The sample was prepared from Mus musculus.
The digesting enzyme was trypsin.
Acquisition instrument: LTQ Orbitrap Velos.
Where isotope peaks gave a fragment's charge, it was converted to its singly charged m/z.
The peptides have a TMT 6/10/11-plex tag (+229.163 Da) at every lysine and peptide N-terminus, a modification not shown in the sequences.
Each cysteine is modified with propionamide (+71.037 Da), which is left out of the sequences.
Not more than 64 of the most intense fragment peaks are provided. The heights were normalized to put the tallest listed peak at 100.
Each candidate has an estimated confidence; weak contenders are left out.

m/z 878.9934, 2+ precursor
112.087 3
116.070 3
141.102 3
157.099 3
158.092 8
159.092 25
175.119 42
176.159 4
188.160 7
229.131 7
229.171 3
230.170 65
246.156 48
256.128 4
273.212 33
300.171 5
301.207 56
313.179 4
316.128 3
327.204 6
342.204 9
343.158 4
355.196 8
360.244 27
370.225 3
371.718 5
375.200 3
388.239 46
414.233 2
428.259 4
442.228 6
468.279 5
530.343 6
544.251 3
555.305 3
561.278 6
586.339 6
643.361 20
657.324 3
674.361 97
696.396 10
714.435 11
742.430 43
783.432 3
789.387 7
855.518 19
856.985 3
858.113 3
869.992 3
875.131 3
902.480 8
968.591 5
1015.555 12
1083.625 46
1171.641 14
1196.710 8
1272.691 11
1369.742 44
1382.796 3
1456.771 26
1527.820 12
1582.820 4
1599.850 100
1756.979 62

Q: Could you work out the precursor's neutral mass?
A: Result 1755.972 Da; calc: (m/z − 1.00728) × 2.

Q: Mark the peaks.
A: {"112.09": "immonium R-NH3", "157.10": "internal GV", "158.09": "y1-NH3", "159.09": "immonium W", "175.12": "y1", "229.13": "y2-NH3", "230.17": "cleaved tag", "246.16": "y2", "256.13": "internal PTG", "273.21": "a1", "300.17": "internal LW", "301.21": "b1", "316.13": "internal WE", "342.20": "internal ILD", "355.20": "internal PTGV", "360.24": "a2", "370.23": "b2-H2O", "375.20": "y3", "388.24": "b2", "468.28": "internal PTGVI", "544.25": "y4-NH3", "561.28": "y4", "586.34": "b4", "643.36": "b5", "674.36": "y5", "714.44": "a6", "742.43": "b6", "789.39": "y6", "855.52": "b7", "869.99": "parent-H2O(2+)", "902.48": "y7", "968.59": "b8", "1015.56": "y8", "1083.63": "b9", "1171.64": "y10", "1196.71": "b10", "1272.69": "y11", "1369.74": "y12", "1382.80": "b11", "1456.77": "y13", "1756.98": "parent"}

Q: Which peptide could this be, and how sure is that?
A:
1. ASPTGVILDLWEAR | 99%

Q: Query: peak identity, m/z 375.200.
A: You are looking at y3 at m/z 375.200, which corresponds to the last 3 residues (EAR), charge 1+.

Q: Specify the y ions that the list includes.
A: y1, y2, y3, y4, y5, y6, y7, y8, y10, y11, y12 and y13.

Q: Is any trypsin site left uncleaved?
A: No.

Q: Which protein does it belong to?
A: Netrin receptor UNC5B (Unc5b, Q8K1S3), residues 900 to 913.